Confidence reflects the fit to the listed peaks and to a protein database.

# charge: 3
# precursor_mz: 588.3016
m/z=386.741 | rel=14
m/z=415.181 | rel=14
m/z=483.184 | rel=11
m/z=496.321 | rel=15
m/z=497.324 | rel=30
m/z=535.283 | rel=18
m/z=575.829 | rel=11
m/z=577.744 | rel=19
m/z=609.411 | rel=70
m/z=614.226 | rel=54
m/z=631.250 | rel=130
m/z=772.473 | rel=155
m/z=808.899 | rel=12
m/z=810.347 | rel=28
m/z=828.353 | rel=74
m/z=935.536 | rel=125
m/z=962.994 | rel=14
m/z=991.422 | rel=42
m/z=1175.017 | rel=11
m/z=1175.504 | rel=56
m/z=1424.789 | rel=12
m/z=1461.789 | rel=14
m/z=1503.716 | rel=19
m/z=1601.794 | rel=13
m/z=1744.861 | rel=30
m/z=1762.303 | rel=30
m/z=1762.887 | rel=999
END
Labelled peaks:
- y6 2+, 386.74
- b4, 483.18
- y4, 496.32
- b8 2+, 577.74
- y5, 609.41
- b5, 614.23
- y6, 772.47
- b12 2+, 808.90
- b6-H2O, 810.35
- b6, 828.35
- y7, 935.54
- b7, 991.42
- b11, 1503.72
- precursor, 1762.89
Candidate: HDTEMK[hydroxyisobutyryl]YYIVHLK, probability 90%
Formula: C81H123N19O23S
Calculated mass: 1761.8760 Da
Explained intensity: 81%
Bond coverage: 8 of 12
Measured neutral mass: 1761.883 Da
Residues whose order the peaks leave open: H1-E4, V10-H11

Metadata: The material is from Mus musculus. Sample details: material: kidney. For digestion, trypsin was used. The spectra were recorded on timsTOF Pro. Processing: isotope clusters collapsed and converted to charge 1; other peaks left as measured.